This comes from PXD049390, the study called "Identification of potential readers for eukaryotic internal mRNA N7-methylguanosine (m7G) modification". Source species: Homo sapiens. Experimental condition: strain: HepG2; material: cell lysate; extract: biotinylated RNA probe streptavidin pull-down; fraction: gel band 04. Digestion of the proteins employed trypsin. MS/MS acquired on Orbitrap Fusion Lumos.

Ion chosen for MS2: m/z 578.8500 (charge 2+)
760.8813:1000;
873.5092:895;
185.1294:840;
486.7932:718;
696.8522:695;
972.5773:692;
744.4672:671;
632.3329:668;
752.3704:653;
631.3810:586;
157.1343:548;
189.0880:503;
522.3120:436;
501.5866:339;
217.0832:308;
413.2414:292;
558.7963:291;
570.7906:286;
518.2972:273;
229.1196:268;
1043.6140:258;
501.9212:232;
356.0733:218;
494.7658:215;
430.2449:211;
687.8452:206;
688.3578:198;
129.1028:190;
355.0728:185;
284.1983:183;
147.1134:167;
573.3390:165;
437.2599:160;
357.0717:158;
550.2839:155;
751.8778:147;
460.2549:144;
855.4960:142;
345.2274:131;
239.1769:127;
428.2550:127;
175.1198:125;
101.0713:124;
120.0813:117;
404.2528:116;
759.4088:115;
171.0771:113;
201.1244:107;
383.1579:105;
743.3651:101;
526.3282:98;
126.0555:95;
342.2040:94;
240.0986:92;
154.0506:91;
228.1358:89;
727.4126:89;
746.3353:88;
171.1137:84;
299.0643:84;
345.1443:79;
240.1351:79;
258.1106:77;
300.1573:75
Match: LAVEILNKEK [99%]
Mods: none; Elemental formula: C52H93N13O16; Calculated mass: 1155.6863 Da; Error: -0.8 ppm; Explained intensity: 48%; Backbone bonds with an ion: 8 of 9; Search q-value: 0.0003; Source protein: Interferon-induced, double-stranded RNA-activated protein kinase (EIF2AK2, P19525); Position in protein: 70-79; Observed mass: 1155.685 Da
What each peak is:
760.8813:1000 unassigned;
873.5092:895 y7;
185.1294:840 b2;
486.7932:718 y8 2+;
696.8522:695 unassigned;
972.5773:692 y8;
744.4672:671 y6;
632.3329:668 unassigned;
752.3704:653 unassigned;
631.3810:586 y5;
157.1343:548 a2;
189.0880:503 unassigned;
522.3120:436 y9 2+;
501.5866:339 unassigned;
217.0832:308 unassigned;
413.2414:292 b4;
558.7963:291 unassigned;
570.7906:286 unassigned;
518.2972:273 y4;
229.1196:268 internal VE;
1043.6140:258 y9;
501.9212:232 unassigned;
356.0733:218 unassigned;
494.7658:215 unassigned;
430.2449:211 unassigned;
687.8452:206 unassigned;
688.3578:198 unassigned;
129.1028:190 y1-H2O;
355.0728:185 unassigned;
284.1983:183 b3;
147.1134:167 y1;
573.3390:165 unassigned;
437.2599:160 y7 2+;
357.0717:158 unassigned;
550.2839:155 unassigned;
751.8778:147 unassigned;
460.2549:144 unassigned;
855.4960:142 y7-H2O;
345.2274:131 unassigned;
239.1769:127 unassigned;
428.2550:127 y7-H2O 2+;
175.1198:125 unassigned;
101.0713:124 unassigned;
120.0813:117 unassigned;
404.2528:116 y3;
759.4088:115 unassigned;
171.0771:113 unassigned;
201.1244:107 internal VE-CO;
383.1579:105 unassigned;
743.3651:101 unassigned;
526.3282:98 b5;
126.0555:95 unassigned;
342.2040:94 internal VEI;
240.0986:92 unassigned;
154.0506:91 unassigned;
228.1358:89 internal LN;
727.4126:89 unassigned;
746.3353:88 unassigned;
171.1137:84 internal AV;
299.0643:84 unassigned;
345.1443:79 unassigned;
240.1351:79 unassigned;
258.1106:77 unassigned;
300.1573:75 internal AVE